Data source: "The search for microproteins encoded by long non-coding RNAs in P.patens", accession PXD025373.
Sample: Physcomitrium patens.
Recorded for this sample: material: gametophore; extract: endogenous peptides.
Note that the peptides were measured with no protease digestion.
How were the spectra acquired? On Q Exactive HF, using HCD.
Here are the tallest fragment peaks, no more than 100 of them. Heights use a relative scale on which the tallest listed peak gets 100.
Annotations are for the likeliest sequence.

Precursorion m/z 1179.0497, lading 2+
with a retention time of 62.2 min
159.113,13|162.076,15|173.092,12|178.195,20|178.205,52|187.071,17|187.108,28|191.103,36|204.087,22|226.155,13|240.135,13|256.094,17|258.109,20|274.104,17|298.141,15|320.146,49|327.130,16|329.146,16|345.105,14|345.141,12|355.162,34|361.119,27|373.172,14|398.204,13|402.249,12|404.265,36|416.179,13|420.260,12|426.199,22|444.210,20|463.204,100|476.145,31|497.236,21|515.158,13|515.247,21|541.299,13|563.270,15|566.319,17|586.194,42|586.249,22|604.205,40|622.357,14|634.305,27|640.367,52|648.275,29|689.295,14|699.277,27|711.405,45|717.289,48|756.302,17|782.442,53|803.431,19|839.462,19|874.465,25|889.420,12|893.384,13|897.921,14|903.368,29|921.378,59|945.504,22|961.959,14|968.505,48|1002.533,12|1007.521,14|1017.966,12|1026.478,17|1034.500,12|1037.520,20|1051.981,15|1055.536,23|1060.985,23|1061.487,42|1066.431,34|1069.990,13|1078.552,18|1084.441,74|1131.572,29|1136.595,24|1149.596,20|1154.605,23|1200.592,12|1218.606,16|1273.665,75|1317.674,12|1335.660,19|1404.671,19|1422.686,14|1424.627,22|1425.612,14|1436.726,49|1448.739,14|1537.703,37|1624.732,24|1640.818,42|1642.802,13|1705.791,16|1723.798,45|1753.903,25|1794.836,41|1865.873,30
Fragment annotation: 563.270 -> y6, 634.305 -> y7 +A, 1273.665 -> y13, 1436.726 -> y14 +Y, 1640.818 -> y16 +GF, 1753.903 -> y17 +L, 361.119 -> b4, 476.145 -> b5 +D, 604.205 -> b7 +GA, 717.289 -> b8 +L, 921.378 -> b10 +GF, 1084.441 -> b11 +Y, 1424.627 -> b14 +PKD, 1537.703 -> b15 +I, 1624.732 -> b16 +S, 1723.798 -> b17 +V, 1794.836 -> b18 +A, 897.921 -> b18++, 1865.873 -> b19 +A, 961.959 -> b20++ +G, 1026.478 -> b21++ +E, 1069.990 -> b22++ +S, 515.158 -> b6-H2O, 586.194 -> b7-H2O, 699.277 -> b8-H2O, 756.302 -> b9-H2O, 903.368 -> b10-H2O, 1066.431 -> b11-H2O, 1705.791 -> b17-H2O, 1017.966 -> b21-NH3++, 1060.985 -> b22-H2O++, 1061.487 -> b22-NH3++, 689.295 -> a8, 893.384 -> a10, 159.113 -> SV-CO internal, 187.071 -> GE internal, 187.108 -> SV internal, 226.155 -> PK internal, 256.094 -> GES-H2O internal, 258.109 -> AGE internal, 274.104 -> GES internal, 329.146 -> AAGE internal, 345.105 -> GGDD internal, 345.141 -> AGES internal, 373.172 -> GESV internal, 541.299 -> PKDIS internal, 640.367 -> PKDISV internal
Suggested sequence: MGGDDGALGFYPKDISVAAGESVT (confident, 99%)
Precursor mass error: -1.9 ppm
Backbone bonds with an ion: 15 of 23
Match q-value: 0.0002
Organism: Physcomitrium patens
Measured neutral mass: 2356.085 Da
Residues whose order the peaks leave open: M1-D4, G6-A7, G9-F10, P12-D14, V23-T24